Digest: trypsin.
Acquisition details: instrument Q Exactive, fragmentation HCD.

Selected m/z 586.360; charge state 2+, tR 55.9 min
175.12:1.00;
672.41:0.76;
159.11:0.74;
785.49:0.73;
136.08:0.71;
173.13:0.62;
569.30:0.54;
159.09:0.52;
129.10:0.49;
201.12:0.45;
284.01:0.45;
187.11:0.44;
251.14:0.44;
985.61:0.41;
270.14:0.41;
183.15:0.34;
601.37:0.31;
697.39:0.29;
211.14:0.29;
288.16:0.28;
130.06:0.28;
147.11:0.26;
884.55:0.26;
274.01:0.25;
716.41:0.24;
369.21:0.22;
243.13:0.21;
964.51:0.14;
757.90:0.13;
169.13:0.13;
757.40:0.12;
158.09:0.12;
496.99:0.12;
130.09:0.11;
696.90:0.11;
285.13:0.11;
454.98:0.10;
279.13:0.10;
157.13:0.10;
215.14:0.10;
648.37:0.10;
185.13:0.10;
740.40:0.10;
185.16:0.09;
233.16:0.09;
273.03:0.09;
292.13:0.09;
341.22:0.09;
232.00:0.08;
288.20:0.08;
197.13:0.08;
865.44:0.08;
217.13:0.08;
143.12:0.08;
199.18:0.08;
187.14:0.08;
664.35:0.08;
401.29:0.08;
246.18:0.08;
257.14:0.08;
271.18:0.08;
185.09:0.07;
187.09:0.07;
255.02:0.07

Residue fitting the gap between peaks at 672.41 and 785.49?
That is a gap of 113.08, so it matches leucine or isoleucine (L/I) (residue mass 113.08).

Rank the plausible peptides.
SVTVLAAELLR, high, 99%

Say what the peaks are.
[(175.12, "y1"), (288.20, "y2"), (401.29, "y3"), (601.37, "y5"), (672.41, "y6"), (785.49, "y7"), (884.55, "y8"), (985.61, "y9"), (187.11, "b2"), (288.16, "b3"), (158.09, "y1-NH3"), (271.18, "y2-NH3"), (270.14, "b3-H2O"), (369.21, "b4-H2O"), (159.11, "a2")]

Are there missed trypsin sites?
Count: 0.

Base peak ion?
m/z 175.12 represents y1, namely the last residue (R), charge 1+.

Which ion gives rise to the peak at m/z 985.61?
Identity of m/z 985.61: y9 - the last 9 residues (TVLAAELLR), charge 1+.